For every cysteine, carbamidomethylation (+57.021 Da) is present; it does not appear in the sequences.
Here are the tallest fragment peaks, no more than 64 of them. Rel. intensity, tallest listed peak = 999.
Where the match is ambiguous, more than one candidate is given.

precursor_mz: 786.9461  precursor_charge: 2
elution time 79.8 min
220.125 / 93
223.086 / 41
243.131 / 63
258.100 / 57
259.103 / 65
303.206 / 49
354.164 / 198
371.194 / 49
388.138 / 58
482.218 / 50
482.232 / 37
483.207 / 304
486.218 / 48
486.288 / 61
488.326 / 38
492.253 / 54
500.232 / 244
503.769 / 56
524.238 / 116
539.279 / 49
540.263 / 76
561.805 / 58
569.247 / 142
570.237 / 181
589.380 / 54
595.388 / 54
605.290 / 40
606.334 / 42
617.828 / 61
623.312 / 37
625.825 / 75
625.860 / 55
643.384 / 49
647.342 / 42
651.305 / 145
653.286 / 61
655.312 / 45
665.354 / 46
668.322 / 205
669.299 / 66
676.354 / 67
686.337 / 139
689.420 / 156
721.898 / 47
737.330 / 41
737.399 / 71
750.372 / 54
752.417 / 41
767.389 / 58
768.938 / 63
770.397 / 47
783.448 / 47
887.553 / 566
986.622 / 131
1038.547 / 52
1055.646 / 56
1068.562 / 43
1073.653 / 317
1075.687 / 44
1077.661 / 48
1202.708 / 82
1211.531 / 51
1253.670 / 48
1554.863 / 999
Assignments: 303.206 y3 | 689.420 y7 | 887.553 y9 | 986.622 y10 | 1073.653 y11 | 1202.708 y12 | 371.194 b3 | 500.232 b4 | 686.337 b6 | 1055.646 y11-H2O | 354.164 b3-NH3 | 482.218 b4-H2O | 483.207 b4-NH3 | 569.247 b5-H2O | 570.237 b5-NH3 | 668.322 b6-H2O | 669.299 b6-NH3 | 767.389 b7-H2O | 1068.562 b10-H2O | 1253.670 b12-NH3
Possible identities:
1) QELESVVVTTALGVK (confidence 90%)
Modifications: none; Chemical formula: C69H121N17O24; Calculated mass: 1571.8770 Da; Precursor mass error: +0.4 ppm; Measured neutral mass: 1571.878 Da; Peptide ends: one end was not made by the enzyme; Order not shown by the fragments: Q1-L3, T9-L12, G13-K15

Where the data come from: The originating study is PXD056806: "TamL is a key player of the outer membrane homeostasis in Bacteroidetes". Sample organism: Flavobacterium johnsoniae. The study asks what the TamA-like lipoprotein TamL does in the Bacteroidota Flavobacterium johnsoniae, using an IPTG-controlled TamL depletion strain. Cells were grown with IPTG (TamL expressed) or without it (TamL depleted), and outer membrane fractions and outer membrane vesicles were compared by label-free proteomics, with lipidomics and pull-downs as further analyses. Experimental condition: medium: CYE medium. Digestion of the proteins employed trypsin. What were the spectra measured on? timsTOF Pro.